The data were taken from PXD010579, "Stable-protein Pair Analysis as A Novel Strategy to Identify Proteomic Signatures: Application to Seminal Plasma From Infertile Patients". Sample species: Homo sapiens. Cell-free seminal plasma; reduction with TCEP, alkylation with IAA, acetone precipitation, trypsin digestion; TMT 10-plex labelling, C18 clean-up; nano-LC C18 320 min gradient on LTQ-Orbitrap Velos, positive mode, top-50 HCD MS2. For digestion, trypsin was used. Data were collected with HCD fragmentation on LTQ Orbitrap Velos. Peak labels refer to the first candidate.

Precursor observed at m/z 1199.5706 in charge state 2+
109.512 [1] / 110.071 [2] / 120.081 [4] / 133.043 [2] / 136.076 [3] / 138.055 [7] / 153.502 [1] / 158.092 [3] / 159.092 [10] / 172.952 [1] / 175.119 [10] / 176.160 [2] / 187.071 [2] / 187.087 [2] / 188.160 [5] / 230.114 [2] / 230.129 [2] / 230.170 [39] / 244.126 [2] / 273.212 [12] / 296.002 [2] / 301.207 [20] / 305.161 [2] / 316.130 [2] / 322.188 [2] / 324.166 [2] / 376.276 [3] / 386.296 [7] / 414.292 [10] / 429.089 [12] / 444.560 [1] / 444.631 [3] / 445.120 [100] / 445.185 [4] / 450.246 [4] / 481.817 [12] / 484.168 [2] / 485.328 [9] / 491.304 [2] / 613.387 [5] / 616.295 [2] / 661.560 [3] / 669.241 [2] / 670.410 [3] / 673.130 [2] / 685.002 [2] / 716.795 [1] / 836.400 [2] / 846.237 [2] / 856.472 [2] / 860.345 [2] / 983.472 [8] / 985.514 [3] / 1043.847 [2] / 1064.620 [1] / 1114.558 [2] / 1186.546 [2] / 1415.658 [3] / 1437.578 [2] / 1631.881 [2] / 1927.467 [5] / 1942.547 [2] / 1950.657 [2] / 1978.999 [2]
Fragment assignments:
| m/z | ion |
|---|---|
| 120.081 | immonium F |
| 158.092 | y1-NH3 |
| 159.092 | immonium W |
| 175.119 | y1 |
| 230.170 | whole tag |
| 273.212 | a1 |
| 301.207 | b1 |
| 305.161 | y2-NH3 |
| 322.188 | y2 |
| 386.296 | a2 |
| 414.292 | b2 |
| 450.246 | y3 |
| 485.328 | b3 |
| 613.387 | b4 |
| 670.410 | b5 |
| 836.400 | y6 |
| 856.472 | b7 |
| 983.472 | y7 |
| 985.514 | b8 |
| 1114.558 | b9 |
| 1415.658 | b11 |
Candidate peptides:
1) (tmt)-AIAQGGEEEWDFAWEQFR, probability 0.99
Chemical formula: C107[13C]4H153N26[15N]O33 | Share of listed intensity explained: 43% | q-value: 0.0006 | Protein: Aminopeptidase N (ANPEP, P15144) | Residues: 800-817 | Organism: Homo sapiens | Order not fixed by the main ion series: G6-E7, W10-D11, A13-E15